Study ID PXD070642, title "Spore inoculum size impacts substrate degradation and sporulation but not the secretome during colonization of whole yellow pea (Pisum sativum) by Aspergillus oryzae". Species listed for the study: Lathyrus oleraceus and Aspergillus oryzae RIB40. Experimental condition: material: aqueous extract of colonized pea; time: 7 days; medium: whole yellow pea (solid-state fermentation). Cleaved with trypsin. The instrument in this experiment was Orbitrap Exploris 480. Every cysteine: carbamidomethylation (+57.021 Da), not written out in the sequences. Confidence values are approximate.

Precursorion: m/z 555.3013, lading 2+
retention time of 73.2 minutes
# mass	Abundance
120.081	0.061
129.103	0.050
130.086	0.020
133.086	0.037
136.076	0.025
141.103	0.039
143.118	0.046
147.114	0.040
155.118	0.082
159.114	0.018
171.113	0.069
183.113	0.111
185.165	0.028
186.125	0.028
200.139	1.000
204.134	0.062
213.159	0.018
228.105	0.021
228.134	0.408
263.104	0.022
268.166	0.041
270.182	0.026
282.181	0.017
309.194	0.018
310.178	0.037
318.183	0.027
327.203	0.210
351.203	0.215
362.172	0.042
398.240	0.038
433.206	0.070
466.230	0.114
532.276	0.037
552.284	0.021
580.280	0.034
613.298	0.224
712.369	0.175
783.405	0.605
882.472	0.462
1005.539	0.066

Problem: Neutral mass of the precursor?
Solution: Evaluating 2 × (m/z − 1.00728) gives 1108.588 Da.

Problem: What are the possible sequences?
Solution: NLVAVFDFGK
Confidence in the match: 99%
Also possible: -

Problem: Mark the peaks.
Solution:
mz,ion
120.081,imm. F
129.103,y1-H2O
130.086,y1-NH3
143.118,int(VA-CO)
147.114,y1
171.113,int(VA)
185.165,int(LV-CO)
186.125,y2-H2O
200.139,a2
204.134,y2
213.159,int(LV)
228.134,b2
263.104,int(FD)
270.182,int(VAV)
309.194,b3-H2O
310.178,b3-NH3
318.183,int(AVF)
327.203,b3
351.203,y3
362.172,int(VFD)
398.240,b4
433.206,int(AVFD)
466.230,y4
613.298,y5
712.369,y6
783.405,y7
882.472,y8

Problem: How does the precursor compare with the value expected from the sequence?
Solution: From the calculated m/z, 555.3031, an error of -3.3 ppm follows.

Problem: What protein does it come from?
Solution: DNA, SC010 (AO090010000644, Q2TWA0, Aspergillus oryzae), residues 394 to 403.

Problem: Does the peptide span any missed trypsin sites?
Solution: Zero missed sites.